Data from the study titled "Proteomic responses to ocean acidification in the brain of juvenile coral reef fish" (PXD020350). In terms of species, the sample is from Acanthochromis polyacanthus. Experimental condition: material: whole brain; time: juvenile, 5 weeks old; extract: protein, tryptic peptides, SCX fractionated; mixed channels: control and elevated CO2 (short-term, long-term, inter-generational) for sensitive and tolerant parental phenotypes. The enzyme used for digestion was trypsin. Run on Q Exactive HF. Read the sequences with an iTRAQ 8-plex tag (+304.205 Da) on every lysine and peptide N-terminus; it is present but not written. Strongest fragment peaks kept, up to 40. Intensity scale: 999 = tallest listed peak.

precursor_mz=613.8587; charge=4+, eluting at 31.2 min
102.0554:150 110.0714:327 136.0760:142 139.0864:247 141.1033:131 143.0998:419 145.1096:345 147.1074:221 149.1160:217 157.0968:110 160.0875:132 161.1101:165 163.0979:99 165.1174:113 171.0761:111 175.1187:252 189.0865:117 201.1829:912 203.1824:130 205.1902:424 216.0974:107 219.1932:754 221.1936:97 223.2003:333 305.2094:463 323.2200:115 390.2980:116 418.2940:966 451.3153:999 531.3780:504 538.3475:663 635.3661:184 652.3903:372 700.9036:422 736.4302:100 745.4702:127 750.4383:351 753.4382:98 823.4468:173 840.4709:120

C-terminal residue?
Residue: lysine (K).

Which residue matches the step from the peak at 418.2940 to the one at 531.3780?
They sit 113.0840 apart, and that matches leucine or isoleucine (L/I) (residue mass 113.0841).

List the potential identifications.
IIVDELRQEVISTNSK
Estimated confidence: 99%
Alternative assignments: none in contention

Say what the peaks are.
451.3153 (y1); 538.3475 (y2); 652.3903 (y3); 753.4382 (y4); 840.4709 (y5); 418.2940 (b1); 531.3780 (b2); 745.4702 (b4); 700.9036 (b9++); 750.4383 (b10++); 635.3661 (y3-NH3); 823.4468 (y5-NH3); 390.2980 (a1); 171.0761 (int ST-H2O); 189.0865 (int ST); 216.0974 (int TN); 102.0554 (immonium E); 305.2094 (intact tag)

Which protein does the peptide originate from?
Small ribosomal subunit protein RACK1 (A0A3Q1ETR9), residues 265 to 280.

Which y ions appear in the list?
y1, y2, y3, y4 and y5.